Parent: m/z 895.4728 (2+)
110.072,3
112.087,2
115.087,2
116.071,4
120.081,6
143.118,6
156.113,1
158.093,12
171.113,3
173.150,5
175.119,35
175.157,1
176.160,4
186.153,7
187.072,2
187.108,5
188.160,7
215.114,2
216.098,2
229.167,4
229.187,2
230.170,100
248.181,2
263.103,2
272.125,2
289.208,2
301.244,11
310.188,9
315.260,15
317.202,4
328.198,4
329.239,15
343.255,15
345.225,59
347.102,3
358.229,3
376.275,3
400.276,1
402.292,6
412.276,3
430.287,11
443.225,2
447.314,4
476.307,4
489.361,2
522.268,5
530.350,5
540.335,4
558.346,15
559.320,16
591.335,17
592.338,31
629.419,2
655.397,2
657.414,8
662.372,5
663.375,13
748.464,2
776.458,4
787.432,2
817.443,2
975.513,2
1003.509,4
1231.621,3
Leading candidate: [+229.1629]-ISQVC[+57.0215]GELDVDGLR, probability 99%
Elemental formula: C72[13C]4H129N20[15N]O26S | Matched intensity: 64% | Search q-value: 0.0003 | Protein match: Mg-protoporphyrin IX chelatase (chlI, Q4G388) | Position in protein: 277-290 | Order not fixed by the main ion series: G6-E7, L8-D9, V10-D11, G12-L13
Fragment annotation: 112.087 is imm(R-17); 143.118 is internal GL-28; 158.093 is y1-17; 171.113 is internal GL; 175.119 is y1; 187.072 is internal GE; 216.098 is internal SQ; 230.170 is whole tag; 272.125 is internal VDG; 315.260 is a1; 328.198 is y3-17; 343.255 is b1; 345.225 is y3; 347.102 is internal C[+57.0215]GE; 402.292 is a2; 412.276 is b2-18; 430.287 is b2; 443.225 is y4-17; 530.350 is a3; 540.335 is b3-18; 558.346 is b3; 559.320 is y5; 629.419 is a4; 657.414 is b4; 787.432 is y7; 817.443 is b5; 975.513 is a7; 1003.509 is b7; 1231.621 is b9

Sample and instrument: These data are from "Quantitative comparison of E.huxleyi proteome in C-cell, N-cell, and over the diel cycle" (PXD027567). Taxonomy: Emiliania huxleyi. Cleaved with trypsin. Measured on Q Exactive HF (HCD).